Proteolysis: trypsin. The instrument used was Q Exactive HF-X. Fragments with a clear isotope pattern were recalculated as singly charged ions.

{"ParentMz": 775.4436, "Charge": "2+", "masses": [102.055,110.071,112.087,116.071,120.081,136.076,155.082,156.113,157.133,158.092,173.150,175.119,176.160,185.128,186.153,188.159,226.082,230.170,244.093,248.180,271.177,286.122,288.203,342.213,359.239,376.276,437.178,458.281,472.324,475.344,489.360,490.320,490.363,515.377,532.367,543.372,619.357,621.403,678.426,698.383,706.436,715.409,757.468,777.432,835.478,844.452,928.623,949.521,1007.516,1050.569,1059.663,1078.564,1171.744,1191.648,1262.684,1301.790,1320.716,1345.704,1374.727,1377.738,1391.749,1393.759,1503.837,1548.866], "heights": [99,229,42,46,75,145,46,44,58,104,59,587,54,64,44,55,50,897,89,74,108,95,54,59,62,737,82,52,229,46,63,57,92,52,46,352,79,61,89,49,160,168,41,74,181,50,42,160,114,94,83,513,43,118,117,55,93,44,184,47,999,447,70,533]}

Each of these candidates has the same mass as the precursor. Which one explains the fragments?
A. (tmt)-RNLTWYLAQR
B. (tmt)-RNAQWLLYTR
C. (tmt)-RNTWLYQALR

(C)
Per candidate, the matched b and y ions number 2 for A, 2 for B and 7 for C.

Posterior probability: 0.98
Marked peaks:
  112.087 immonium R-NH3
  136.076 immonium Y
  158.092 y1-NH3
  175.119 y1
  230.170 tag ion
  271.177 y2-NH3
  288.203 y2
  342.213 y3-NH3
  359.239 y3
  472.324 a2
  949.521 y7
  1050.569 y8
  1191.648 b7
  1262.684 b8